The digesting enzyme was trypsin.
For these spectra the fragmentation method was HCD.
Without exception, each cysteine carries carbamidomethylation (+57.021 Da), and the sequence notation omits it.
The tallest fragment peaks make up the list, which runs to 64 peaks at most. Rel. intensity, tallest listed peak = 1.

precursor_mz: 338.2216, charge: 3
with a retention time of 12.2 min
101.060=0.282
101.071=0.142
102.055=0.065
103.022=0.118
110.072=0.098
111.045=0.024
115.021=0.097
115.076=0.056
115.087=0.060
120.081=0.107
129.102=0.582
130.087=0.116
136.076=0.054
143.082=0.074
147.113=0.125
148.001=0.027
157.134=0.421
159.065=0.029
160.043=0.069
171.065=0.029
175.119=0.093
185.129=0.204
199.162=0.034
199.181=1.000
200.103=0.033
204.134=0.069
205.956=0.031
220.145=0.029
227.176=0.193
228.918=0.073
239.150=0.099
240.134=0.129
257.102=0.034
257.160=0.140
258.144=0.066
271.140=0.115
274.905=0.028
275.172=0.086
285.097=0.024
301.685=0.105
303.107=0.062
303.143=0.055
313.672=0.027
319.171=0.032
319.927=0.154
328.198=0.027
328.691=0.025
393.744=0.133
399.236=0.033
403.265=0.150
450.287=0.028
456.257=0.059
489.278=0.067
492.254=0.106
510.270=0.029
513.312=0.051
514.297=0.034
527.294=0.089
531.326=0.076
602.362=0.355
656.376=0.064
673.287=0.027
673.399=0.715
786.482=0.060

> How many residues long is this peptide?
A total of 9 residues.

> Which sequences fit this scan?
LLIAAQKQK (prob. 99%)

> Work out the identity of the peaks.
immonium Q at 101.071; int(AA-CO) at 115.087; y1-H2O+ at 129.102; y1-NH3+ at 130.087; int(AA) at 143.082; y1+ at 147.113; int(IA-CO) at 157.134; int(IA) at 185.129; a2+ at 199.181; int(AQ) at 200.103; b2+ at 227.176; y2-H2O+ at 257.160; y2-NH3+ at 258.144; int(AAQ) at 271.140; y2+ at 275.172; y5++ at 301.685; int(AQK) at 328.198; y6-NH3++ at 328.691; y7++ at 393.744; int(AAQK) at 399.236; y3+ at 403.265; y8++ at 450.287; int(AQKQ) at 456.257; y4-H2O+ at 513.312; y4-NH3+ at 514.297; y4+ at 531.326; y5+ at 602.362; y6-NH3+ at 656.376; y6+ at 673.399; y7+ at 786.482

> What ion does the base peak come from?
The ion observed at m/z 199.181 is a2+. It represents the first 2 residues (LL), charge 1+, minus CO.

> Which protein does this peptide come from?
Erlin-1 (ERLIN1, O75477), residues 195 to 203 (shared; other genes: 1).

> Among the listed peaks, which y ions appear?
y1, y2, y3, y4, y5, y6, y7 and y8.